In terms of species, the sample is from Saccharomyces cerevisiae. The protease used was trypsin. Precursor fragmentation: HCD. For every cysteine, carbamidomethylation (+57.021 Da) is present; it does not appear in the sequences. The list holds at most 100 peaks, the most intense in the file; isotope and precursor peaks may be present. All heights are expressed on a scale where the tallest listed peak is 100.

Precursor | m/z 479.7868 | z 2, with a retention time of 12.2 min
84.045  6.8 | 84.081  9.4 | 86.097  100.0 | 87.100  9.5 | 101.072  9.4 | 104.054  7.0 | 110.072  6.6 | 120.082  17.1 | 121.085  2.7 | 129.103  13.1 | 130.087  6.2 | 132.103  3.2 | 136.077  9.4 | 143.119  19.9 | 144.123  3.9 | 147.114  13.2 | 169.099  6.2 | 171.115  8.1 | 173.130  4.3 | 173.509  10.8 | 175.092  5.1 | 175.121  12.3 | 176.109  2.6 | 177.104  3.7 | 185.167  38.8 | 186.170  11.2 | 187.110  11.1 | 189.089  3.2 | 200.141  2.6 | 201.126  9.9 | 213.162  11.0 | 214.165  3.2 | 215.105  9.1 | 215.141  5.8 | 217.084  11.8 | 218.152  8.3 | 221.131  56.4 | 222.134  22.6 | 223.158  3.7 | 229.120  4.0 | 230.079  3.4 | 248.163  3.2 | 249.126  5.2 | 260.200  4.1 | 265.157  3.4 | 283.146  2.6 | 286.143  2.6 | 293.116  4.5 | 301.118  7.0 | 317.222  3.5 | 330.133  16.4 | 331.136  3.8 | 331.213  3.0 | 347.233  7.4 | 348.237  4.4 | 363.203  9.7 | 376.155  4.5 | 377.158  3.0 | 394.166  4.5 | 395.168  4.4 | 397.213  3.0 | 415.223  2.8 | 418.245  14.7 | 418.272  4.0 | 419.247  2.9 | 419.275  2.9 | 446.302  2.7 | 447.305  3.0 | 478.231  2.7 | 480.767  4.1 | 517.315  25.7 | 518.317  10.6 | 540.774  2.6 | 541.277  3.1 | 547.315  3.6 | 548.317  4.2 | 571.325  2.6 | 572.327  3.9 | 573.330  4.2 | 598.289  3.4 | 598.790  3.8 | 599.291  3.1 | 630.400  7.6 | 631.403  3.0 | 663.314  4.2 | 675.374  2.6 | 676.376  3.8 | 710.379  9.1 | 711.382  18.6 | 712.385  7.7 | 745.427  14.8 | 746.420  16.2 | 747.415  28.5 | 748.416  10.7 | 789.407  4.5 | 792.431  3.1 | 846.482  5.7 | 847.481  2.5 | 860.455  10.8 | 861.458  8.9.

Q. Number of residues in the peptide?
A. Residue count: 9.

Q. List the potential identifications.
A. LVANDVSLK
Certainty: 99%

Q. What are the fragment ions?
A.
  147.114 y1
  260.200 y2
  347.233 y3
  446.302 y4
  675.374 y6
  213.162 b2
  129.103 y1-H2O
  130.087 y1-NH3
  215.141 y4-NH3 2+
  185.167 a2
  301.118 internal-AND
  415.223 internal-DVSL
  84.081 Imm-K-NH3
  86.097 Imm-L/I
  87.100 Imm-L/I M+1
  186.170 a2 M+1
  214.165 b2 M+1
Probable second peptide in the scan: TFYETVAK (2+), giving y2 218.152, b2 249.126, y3 317.222, y4 418.272, y5 547.315, y6 710.379